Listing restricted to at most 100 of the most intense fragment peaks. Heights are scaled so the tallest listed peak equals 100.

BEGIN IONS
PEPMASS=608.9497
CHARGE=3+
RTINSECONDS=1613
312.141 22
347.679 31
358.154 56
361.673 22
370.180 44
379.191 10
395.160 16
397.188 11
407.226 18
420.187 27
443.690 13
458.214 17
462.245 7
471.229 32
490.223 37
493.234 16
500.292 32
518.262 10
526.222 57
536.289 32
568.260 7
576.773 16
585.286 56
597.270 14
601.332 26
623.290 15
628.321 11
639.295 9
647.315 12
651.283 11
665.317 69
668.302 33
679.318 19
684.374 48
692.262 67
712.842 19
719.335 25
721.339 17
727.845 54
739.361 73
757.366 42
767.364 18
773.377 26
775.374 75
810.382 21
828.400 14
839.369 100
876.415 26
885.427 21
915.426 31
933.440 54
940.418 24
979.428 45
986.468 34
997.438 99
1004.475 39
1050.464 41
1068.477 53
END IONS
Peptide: GHYLNATAGTC(pam)EEM(ox)IK (45%); or GHYLNATAGTC(pam)EEM(ox)LK (45%)
The sequence fits with Ile and with Leu.
Precursor neutral mass: 1823.827 Da
Fragment assignments (best match): 407.226 (y3) | 665.317 (y5) | 839.369 (y6) | 420.187 (y6++) | 940.418 (y7) | 997.438 (y8) | 1068.477 (y9) | 358.154 (b3) | 471.229 (b4) | 585.286 (b5) | 757.366 (b7) | 379.191 (b7++) | 828.400 (b8) | 885.427 (b9) | 986.468 (b10) | 518.262 (y4-H2O) | 647.315 (y5-H2O) | 775.374 (y6-CH4SO) | 876.415 (y7-CH4SO) | 933.440 (y8-CH4SO) | 979.428 (y8-H2O) | 490.223 (y8-H2O++) | 1004.475 (y9-CH4SO) | 1050.464 (y9-H2O) | 526.222 (y9-NH3++) | 568.260 (b5-NH3) | 639.295 (b6-NH3) | 739.361 (b7-H2O) | 370.180 (b7-H2O++) | 810.382 (b8-H2O)

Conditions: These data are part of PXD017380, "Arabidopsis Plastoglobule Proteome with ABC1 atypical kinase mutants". Sample from Arabidopsis thaliana. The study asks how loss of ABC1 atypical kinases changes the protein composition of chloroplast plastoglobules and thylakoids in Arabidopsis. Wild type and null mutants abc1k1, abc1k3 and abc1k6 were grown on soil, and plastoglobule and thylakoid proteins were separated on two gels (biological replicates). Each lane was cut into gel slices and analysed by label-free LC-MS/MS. Sample conditions: strain: Col-0; time: 2.5 weeks growth; medium: soil, 16 hour photoperiod. Enzymatic digestion was performed using trypsin. Source instrument: Q Exactive.